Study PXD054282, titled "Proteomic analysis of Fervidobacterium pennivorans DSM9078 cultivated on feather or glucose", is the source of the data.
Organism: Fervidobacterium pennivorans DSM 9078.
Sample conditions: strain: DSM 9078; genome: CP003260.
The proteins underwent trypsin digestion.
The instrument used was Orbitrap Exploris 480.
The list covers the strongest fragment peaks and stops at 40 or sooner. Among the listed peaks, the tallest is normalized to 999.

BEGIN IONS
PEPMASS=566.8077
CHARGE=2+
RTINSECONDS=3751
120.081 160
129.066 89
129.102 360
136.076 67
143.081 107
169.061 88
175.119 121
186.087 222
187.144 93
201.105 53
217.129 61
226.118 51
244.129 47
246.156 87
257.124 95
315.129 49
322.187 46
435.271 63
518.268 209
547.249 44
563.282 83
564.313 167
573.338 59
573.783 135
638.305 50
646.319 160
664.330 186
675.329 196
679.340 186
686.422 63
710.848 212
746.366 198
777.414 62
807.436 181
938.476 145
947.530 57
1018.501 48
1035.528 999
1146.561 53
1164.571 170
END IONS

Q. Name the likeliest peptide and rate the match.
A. {"ANGGFLIVDAR": "99%"}

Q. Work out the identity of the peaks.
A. 175.119 is y1; 246.156 is y2; 573.338 is y5; 686.422 is y6; 947.530 is y9; 186.087 is b2; 169.061 is b2-NH3; 120.081 is imm(F)